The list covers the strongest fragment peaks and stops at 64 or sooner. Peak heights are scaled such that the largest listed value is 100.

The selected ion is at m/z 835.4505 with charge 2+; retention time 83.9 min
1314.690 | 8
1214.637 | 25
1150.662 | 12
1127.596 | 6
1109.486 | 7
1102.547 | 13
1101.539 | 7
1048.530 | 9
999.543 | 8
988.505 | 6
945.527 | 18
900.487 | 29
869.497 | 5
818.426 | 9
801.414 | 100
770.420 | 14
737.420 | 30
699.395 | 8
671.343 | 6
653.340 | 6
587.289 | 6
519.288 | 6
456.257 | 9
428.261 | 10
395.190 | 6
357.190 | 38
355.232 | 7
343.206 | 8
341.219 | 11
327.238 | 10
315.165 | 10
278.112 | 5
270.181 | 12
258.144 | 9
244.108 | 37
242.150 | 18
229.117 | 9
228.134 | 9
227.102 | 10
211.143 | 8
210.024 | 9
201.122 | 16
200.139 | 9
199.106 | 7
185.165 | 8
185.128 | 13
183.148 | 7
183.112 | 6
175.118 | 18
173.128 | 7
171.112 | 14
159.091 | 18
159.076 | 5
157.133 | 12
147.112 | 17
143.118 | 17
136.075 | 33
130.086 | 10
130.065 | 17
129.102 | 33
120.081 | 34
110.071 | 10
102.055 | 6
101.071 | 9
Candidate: WGLVSQVVPPAELM(ox)K 0.99
Mods: oxidation on M14
Molecular formula: C77H124N18O21S
Intensity explained: 49%
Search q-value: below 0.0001
Species: Marchantia polymorpha
Neutral mass: 1668.886 Da
Residues whose order the peaks leave open: W1-G2, P9-M14
Peak annotations: 801.414 -> y7, 357.190 -> b3, 244.108 -> b2, 129.102 -> y1-H2O, 737.420 -> y7-CH4SO, 900.487 -> y8, 1214.637 -> y11, 159.091 -> imm(W), 147.112 -> y1, 770.420 -> b7, 270.181 -> GLV internal, 428.261 -> a4, 315.165 -> VSQ internal, 130.086 -> y1-NH3, 101.071 -> imm(Q), 456.257 -> b4, 999.543 -> y9, 102.055 -> imm(E), 653.340 -> b6-H2O, 395.190 -> PPAE internal, 1127.596 -> y10, 671.343 -> b6, 869.497 -> b8

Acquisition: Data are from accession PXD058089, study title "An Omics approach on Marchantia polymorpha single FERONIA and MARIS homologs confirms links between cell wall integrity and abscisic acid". Organism(s): Marchantia polymorpha. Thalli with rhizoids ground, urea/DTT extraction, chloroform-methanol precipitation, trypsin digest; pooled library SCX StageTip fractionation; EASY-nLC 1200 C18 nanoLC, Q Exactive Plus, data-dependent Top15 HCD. The sample: run type: fraction series; material: thallus with rhizoids; pooled conditions: Tak-1, Tak-2, Mpfer-1, Mpmri-1; extract: strong cation exchange fractionation; fraction: SCX fraction 8. Digestion protease: trypsin. Which instrument and fragmentation? Q Exactive Plus and HCD.